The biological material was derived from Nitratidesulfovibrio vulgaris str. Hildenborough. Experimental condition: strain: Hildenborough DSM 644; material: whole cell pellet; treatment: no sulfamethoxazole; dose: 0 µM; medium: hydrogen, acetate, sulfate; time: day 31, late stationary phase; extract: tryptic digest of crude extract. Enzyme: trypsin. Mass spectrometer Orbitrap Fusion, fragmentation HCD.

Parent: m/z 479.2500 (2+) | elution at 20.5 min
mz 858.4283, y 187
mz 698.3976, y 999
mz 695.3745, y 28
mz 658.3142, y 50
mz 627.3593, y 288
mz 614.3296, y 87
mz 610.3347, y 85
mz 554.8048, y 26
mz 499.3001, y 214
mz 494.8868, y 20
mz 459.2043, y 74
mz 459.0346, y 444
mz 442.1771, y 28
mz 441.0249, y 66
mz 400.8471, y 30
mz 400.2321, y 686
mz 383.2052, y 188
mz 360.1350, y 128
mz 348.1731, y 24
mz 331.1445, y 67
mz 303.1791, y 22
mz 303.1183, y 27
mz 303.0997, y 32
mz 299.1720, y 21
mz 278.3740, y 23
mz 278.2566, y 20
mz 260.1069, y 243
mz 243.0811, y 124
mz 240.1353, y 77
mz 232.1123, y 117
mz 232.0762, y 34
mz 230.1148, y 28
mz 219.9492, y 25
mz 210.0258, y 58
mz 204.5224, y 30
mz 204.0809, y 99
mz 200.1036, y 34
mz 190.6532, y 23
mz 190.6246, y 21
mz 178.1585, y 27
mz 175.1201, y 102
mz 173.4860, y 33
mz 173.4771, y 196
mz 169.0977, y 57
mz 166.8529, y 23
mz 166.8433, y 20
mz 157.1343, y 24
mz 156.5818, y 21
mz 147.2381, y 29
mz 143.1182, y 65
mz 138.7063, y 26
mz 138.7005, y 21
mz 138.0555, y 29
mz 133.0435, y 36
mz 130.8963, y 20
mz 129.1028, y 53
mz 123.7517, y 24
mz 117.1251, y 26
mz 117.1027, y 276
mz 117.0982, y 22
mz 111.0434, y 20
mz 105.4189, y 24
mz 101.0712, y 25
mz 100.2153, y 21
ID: VC(+57.02)AQVPGAR
How sure: high, 99%
Formula: C39H68N14O12S
Calculated mass: 956.4862 Da
Matched intensity: 61%
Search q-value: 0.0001
Protein match: Acetyltransferase, GNAT family (DVU_2970, Q726Y6)
Residues the ladder does not order: G7-A8
Assigned peaks:
ion	m/z
Imm-Q	101.0712
Imm-C(cam)	133.0435
y1	175.1201
int AQ	200.1036
int C(+57.02)A-CO	204.0809
int C(+57.02)A	232.0762
a2	232.1123
b2	260.1069
int AQV	299.1720
y3	303.1791
b3	331.1445
int C(+57.02)AQ	360.1350
y4-NH3	383.2052
y4	400.2321
b4-NH3	442.1771
b4	459.2043
y5	499.3001
y6-NH3	610.3347
y6	627.3593
y7	698.3976
y8	858.4283